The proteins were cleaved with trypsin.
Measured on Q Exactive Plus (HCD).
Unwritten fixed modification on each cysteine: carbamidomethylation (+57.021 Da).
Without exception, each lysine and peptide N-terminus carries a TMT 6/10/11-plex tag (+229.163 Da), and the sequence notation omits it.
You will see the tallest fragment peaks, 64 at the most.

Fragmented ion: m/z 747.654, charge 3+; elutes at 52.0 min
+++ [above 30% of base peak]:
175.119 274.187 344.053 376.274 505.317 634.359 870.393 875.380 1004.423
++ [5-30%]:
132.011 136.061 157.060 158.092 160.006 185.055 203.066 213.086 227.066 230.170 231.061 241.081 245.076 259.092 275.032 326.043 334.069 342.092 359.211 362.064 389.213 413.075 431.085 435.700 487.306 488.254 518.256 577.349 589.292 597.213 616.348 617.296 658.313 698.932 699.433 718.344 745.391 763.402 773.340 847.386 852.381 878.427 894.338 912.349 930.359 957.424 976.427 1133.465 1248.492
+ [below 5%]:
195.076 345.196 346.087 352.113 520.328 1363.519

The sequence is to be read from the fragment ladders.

Precursor m/z 747.654 at 3+ works out to 2239.940 Da neutral mass.

y ladder (C-terminus first), start = water + proton (19.018):
y1 376.274: +357.256 = K(+229.16)
y2 505.317: +129.043 = E
y3 634.359: +129.042 = E
y4 763.402: +129.043 = E
y5 878.427: +115.025 = D
Spacing between the final y ion and MH+: 1362.52 = an open gap

b series, N-terminal end first, starting from the mass of a proton (1.007):
b1 359.211: +358.204 = E with the terminal +229.16
b2 488.254: +129.043 = E
b3 617.296: +129.042 = E
b5 875.380: +258.084 = tentatively E + E
b6 1004.423: +129.043 = E
b7 1133.465: +129.042 = E
b8 1248.492: +115.027 = D
b9 1363.519: +115.027 = D

So far the sequence reads EEE{258.084}EEDDDEEEK, with masses in place of the unread parts.

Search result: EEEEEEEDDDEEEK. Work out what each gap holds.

EE accounts for the 258.084 gap (calc. 258.085).
The peptide's calculated mass is 2239.938 Da.

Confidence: near certain, 99%
Peak annotations:
230.170,whole tag
346.087,int DDD
359.211,b1
376.274,y1
487.306,y2-H2O
488.254,b2
505.317,y2
616.348,y3-H2O
617.296,b3
634.359,y3
745.391,y4-H2O
763.402,y4
847.386,a5
875.380,b5
878.427,y5
976.427,y6-NH3
1004.423,b6
1133.465,b7
1248.492,b8
1363.519,b9